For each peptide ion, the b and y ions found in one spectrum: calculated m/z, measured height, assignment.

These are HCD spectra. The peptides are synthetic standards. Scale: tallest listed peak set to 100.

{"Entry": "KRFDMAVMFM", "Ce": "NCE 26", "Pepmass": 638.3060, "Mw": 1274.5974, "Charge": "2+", "peak_mz": [979.485, 297.127, 848.445, 563.780, 490.246, 598.273, 424.726, 150.058, 428.167, 1126.554, 729.313, 749.376, 547.299, 678.339], "y": [100, 74, 59, 51, 43, 25, 20, 18, 16, 14, 13, 13, 8, 5], "assignment": ["b8", "y2", "b7", "b9++", "b8++", "y5", "b7++", "y1", "y3", "b9", "y6", "b6", "b4", "b5"]}

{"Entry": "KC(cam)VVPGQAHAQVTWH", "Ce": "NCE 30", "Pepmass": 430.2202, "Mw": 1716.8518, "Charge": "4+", "peak_mz": [156.077, 388.201, 616.302, 411.204, 487.270, 567.776, 342.156, 741.368, 443.204, 439.717, 475.236, 542.272, 289.133, 878.427, 539.265, 949.464, 670.331, 1077.522, 524.771, 1048.536, 641.344, 588.801, 244.138], "y": [100, 75, 68, 54, 47, 42, 14, 11, 11, 10, 9, 8, 6, 6, 5, 4, 4, 3, 2, 2, 1, 1, 1], "assignment": ["y1", "b3", "y11++", "y11+++", "b4", "y10++", "y2", "y6", "y3", "y7++", "y8++", "y4", "b2", "y7", "y9++", "y8", "y5", "y9", "b10++", "b10", "b6", "b11++", "b4++"]}

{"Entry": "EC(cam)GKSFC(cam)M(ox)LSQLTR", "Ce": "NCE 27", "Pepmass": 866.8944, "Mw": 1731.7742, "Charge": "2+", "peak_mz": [1258.592, 722.358, 802.373, 1171.560, 1024.491, 389.251, 1443.708, 604.341, 175.119, 693.847, 517.309], "y": [100, 62, 37, 34, 32, 26, 23, 23, 17, 16, 16], "assignment": ["y10", "y12++", "y13++", "y9", "y8", "y3", "y12", "y5", "y1", "y11++", "y4"]}

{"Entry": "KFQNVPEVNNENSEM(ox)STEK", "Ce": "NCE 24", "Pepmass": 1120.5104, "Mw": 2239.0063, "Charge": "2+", "peak_mz": [1623.680, 617.341, 942.504, 1056.463, 1298.516, 843.436, 941.388, 1047.458, 982.929, 982.936, 1184.474, 404.229, 464.235, 1397.585, 1836.792, 827.345, 611.271, 1629.750, 377.203, 1776.786], "y": [100, 93, 15, 15, 14, 7, 7, 7, 6, 6, 6, 6, 6, 6, 5, 4, 4, 4, 4, 4], "assignment": ["y14", "b5", "b8", "y18++", "y11", "b7", "y8", "b18++", "y17++", "b17++", "y10", "b3", "y4", "y12", "y16", "y7", "y5", "b14", "y3", "b15"]}

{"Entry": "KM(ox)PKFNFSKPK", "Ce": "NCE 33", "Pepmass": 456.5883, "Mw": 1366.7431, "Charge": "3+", "peak_mz": [244.166, 546.814, 606.361, 459.293, 867.472, 720.404, 498.287, 147.113, 276.138, 620.331, 372.261, 995.567, 648.354, 996.497, 562.800, 501.285, 303.684, 324.681, 611.326, 381.702, 434.240, 762.397, 1092.620, 909.465], "y": [100, 52, 40, 36, 32, 24, 16, 16, 14, 13, 11, 7, 6, 6, 5, 4, 4, 4, 4, 1, 1, 1, 1, 1], "assignment": ["y2", "y9++", "y5", "y4", "y7", "y6", "y8++", "y1", "b2", "y10++", "y3", "y8", "b5", "b8", "b9++", "b4", "y5++", "b5++", "b10++", "b6++", "y7++", "b6", "y9", "b7"]}

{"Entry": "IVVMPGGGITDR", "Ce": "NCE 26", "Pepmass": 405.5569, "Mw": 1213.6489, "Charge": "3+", "peak_mz": [386.701, 175.119, 213.160, 772.395, 391.194, 675.342, 312.228, 618.321, 443.269, 452.221, 561.299], "y": [100, 48, 44, 35, 34, 28, 24, 20, 11, 9, 9], "assignment": ["y8++", "y1", "b2", "y8", "y3", "y7", "b3", "y6", "b4", "y9++", "y5"]}